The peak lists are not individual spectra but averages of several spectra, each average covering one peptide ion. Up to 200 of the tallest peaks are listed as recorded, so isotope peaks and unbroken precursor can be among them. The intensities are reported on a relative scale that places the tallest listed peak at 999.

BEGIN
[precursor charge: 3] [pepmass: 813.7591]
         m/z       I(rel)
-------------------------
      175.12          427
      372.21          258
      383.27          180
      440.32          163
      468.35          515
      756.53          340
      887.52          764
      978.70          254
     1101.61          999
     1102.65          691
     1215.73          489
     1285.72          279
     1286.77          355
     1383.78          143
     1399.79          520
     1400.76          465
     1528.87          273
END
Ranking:
* IELEQVTVQNALDVQYQVHGR: 90%
Mods: none | Bonds covered: 6 of 20 | Stretches of unproven order: I1-Q9, A11-L12, D13-V14, Q15-Q17, V18-G20
Annotated peaks:
y1+	175.12
y4+	468.35
y7+	887.52
y9+	1101.61
y9+ iso1	1102.65
y11+	1285.72
y12+	1399.79
y12+ iso1	1400.76

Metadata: The sample was obtained from Zea mays. Method used for fragmentation: HCD. Fragments were measured at unit resolution, so match them within 0.5 m/z.